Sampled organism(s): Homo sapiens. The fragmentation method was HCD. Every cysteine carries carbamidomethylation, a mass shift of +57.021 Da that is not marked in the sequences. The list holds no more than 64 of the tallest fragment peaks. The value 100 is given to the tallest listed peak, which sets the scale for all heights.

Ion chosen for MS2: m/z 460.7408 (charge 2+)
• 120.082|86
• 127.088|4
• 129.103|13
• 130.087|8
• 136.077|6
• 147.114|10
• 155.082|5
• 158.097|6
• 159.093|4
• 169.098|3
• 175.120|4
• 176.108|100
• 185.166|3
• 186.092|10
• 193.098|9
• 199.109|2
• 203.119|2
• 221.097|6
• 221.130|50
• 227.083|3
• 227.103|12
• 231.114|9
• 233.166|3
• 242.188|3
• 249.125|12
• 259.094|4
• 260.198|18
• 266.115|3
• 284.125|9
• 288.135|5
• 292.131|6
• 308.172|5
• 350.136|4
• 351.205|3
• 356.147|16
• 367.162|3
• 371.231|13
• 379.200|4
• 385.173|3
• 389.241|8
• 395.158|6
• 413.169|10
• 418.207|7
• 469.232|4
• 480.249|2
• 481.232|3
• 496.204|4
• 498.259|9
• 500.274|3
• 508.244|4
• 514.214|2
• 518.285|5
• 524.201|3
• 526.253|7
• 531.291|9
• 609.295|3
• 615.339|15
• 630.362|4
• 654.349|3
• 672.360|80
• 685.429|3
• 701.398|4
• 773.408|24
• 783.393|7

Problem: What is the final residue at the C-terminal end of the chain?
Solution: K, that is, lysine.

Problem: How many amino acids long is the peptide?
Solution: It contains 8 residues.

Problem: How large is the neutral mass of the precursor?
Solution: The neutral mass is 919.467 Da, from (m/z − 1.00728) × 2.

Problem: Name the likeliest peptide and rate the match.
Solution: FTGPEELK
Est. probability: 99%

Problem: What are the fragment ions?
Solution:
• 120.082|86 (Imm-F)
• 127.088|4 (int. GP-28)
• 129.103|13 (y1-18)
• 130.087|8 (y1-17)
• 136.077|6 (?)
• 147.114|10 (y1)
• 155.082|5 (int. GP)
• 158.097|6 (?)
• 159.093|4 (?)
• 169.098|3 (?)
• 175.120|4 (?)
• 176.108|100 (?)
• 185.166|3 (?)
• 186.092|10 (?)
• 193.098|9 (?)
• 199.109|2 (int. PE-28)
• 203.119|2 (?)
• 221.097|6 (?)
• 221.130|50 (a2)
• 227.083|3 (?)
• 227.103|12 (int. PE)
• 231.114|9 (b2-18)
• 233.166|3 (?)
• 242.188|3 (y2-18)
• 249.125|12 (b2)
• 259.094|4 (int. EE)
• 260.198|18 (y2)
• 266.115|3 (int. GPE-18)
• 284.125|9 (int. GPE)
• 288.135|5 (b3-18)
• 292.131|6 (?)
• 308.172|5 (y5^2)
• 350.136|4 (?)
• 351.205|3 (?)
• 356.147|16 (int. PEE)
• 367.162|3 (?)
• 371.231|13 (y3-18)
• 379.200|4 (?)
• 385.173|3 (int. TGPE)
• 389.241|8 (y3)
• 395.158|6 (?)
• 413.169|10 (int. GPEE)
• 418.207|7 (?)
• 469.232|4 (int. PEEL)
• 480.249|2 (?)
• 481.232|3 (?)
• 496.204|4 (?)
• 498.259|9 (?)
• 500.274|3 (y4-18)
• 508.244|4 (?)
• 514.214|2 (?)
• 518.285|5 (y4)
• 524.201|3 (?)
• 526.253|7 (?)
• 531.291|9 (?)
• 609.295|3 (?)
• 615.339|15 (y5)
• 630.362|4 (?)
• 654.349|3 (y6-18)
• 672.360|80 (y6)
• 685.429|3 (?)
• 701.398|4 (?)
• 773.408|24 (y7)
• 783.393|7 (?)

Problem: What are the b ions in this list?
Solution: b2.

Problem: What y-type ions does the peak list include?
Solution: y1, y2, y3, y4, y5, y6 and y7.